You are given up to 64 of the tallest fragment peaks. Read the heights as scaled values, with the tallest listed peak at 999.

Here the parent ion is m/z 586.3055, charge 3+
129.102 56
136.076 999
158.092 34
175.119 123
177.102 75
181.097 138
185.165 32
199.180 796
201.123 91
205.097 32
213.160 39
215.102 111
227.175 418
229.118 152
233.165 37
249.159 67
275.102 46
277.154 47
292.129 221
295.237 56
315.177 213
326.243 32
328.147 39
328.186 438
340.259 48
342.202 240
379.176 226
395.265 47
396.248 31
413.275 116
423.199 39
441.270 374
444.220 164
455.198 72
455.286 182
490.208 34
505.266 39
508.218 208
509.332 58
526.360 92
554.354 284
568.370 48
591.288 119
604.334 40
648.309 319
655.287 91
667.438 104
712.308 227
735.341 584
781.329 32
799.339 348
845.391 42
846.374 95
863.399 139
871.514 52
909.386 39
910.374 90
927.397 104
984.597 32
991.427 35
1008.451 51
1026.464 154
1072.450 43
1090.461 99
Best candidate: LIVDLIYQSGFEGM(ox)R - 0.99
Mods: oxidation on M14
Chemical formula: C79H125N19O24S
Precursor mass error: +4.6 ppm
Backbone bonds with an ion: 12 of 14
Protein match: Ketol-acid reductoisomerase (NADP(+)) (ilvC, C7GFH3)
Species: Roseburia intestinalis
Residues the ladder does not order: G13-M14
Ion assignments:
136.076  immonium Y
158.092  y1-NH3
175.119  y1
177.102  internal-GF-CO
185.165  internal-IV-CO
199.180  a2
201.123  internal-DL-CO
205.097  internal-GF
213.160  internal-IV
215.102  internal-VD
227.175  b2
229.118  internal-DL
249.159  internal-IY-CO
277.154  internal-IY
292.129  internal-YQ
315.177  y3-CH4SO
326.243  b3
328.147  y5 2+
328.186  internal-IVD
342.202  internal-DLI
379.176  y3
413.275  a4
441.270  b4
444.220  y4-CH4SO
455.198  y8-H2O 2+
490.208  y4-H2O
505.266  internal-DLIY
508.218  y4
526.360  a5
554.354  b5
591.288  y5-CH4SO
648.309  y6-CH4SO
655.287  y5
667.438  b6
712.308  y6
735.341  y7-CH4SO
781.329  y7-H2O
799.339  y7
863.399  y8-CH4SO
909.386  y8-H2O
910.374  y8-NH3
927.397  y8
1026.464  y9-CH4SO
1072.450  y9-H2O
1090.461  y9

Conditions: Sampled organism(s): Roseburia intestinalis L1-82. Conditions of this sample: strain: L1-82; genome: PRJNA30005; medium: YCFA with 0.5% glucose; time: mid-exponential phase. Digest: trypsin. Recorded with HCD fragmentation (instrument: Q Exactive).